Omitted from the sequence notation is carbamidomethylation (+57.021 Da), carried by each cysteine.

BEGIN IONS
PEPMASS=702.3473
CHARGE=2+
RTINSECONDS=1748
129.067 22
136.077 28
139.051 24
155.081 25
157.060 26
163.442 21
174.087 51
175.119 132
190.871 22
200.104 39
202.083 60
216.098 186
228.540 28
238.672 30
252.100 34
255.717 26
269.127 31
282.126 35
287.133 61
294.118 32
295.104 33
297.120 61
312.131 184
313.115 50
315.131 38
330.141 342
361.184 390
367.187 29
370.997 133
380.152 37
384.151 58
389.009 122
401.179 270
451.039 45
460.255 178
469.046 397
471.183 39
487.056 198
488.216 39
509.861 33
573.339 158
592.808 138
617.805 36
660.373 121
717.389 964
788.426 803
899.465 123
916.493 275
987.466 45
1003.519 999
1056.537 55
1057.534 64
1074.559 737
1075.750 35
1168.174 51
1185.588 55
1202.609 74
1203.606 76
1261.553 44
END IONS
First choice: NSQASQAGSLVGER
Confidence: 99%
Modified residues: none
Monoisotopic mass: 1402.6801 Da
Precursor mass error: -0.0 ppm
Cleavages seen: 11 of 13
Source protein: B-cell CLL/lymphoma 6 member B protein (BCL6B, Q8N143)
Position in protein: 203-216
Protein's organism: Homo sapiens
Precursor neutral mass: 1402.680 Da
Order taken from the database: N1-S2, G12-E13
Ions assigned: 1003.519: y10, 717.389: y7, 788.426: y8, 1074.559: y11, 361.184: y3, 330.141: b3, 916.493: y9, 401.179: b4, 216.098: int(SQ), 312.131: b3-H2O, 460.255: y4, 573.339: y5, 592.808: y12-H2O(2+), 175.119: y1, 899.465: y9-NH3, 660.373: y6, 1203.606: y12 13C, 1202.609: y12, 1057.534: y11-NH3, 287.133: y2-NH3, 202.083: b2, 384.151: b4-NH3, 1185.588: y12-NH3, 1056.537: y11-H2O, 174.087: a2, 313.115: b3-NH3, 200.104: int(QA), 471.183: b5-NH3, 488.216: b5, 129.067: int(AG)

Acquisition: Organism of origin: Homo sapiens. Precursor fragmentation: HCD.